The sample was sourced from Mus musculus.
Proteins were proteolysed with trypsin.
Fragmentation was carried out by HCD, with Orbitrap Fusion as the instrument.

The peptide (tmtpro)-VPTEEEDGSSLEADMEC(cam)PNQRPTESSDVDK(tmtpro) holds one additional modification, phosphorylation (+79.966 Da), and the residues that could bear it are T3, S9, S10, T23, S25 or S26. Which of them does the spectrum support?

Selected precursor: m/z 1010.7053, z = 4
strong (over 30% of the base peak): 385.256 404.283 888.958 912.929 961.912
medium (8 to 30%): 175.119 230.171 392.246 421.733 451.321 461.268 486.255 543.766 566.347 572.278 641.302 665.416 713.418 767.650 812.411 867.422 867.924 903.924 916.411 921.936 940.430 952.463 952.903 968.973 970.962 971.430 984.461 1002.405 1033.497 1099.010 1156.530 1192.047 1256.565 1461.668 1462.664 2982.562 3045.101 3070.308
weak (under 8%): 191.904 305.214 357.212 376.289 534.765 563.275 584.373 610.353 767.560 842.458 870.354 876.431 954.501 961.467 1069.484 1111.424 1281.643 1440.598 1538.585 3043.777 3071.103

The site is T3: (tmtpro)-VPT(ph)EEEDGSSLEADMEC(cam)PNQRPTESSDVDK(tmtpro). T3 fits b5 at 940.430 and b6 at 1069.484; the alternative, S9, fails to. Fits T3, not S10: b5 at 940.430 and b6 at 1069.484. It is T3, and not T23, that fits y13++ at 888.958, y14++ at 968.973 and y18++ at 1192.047.

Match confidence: 0.99
Explained peaks: b1 (404.283); y13++ (888.958); y1 (451.321); y2 (566.347); y14++ (968.973); y18++ (1192.047); y17++ (1156.530); y16++ (1099.010); y19++ (1256.565); y15++ (1033.497); y3 (665.416); b5 (940.430); b4-H3PO4 (713.418); y9 (1281.643); b5-H3PO4 (842.458); intact tag (305.214); b6 (1069.484); a1 (376.289); y6 (954.501); b3-H3PO4 (584.373)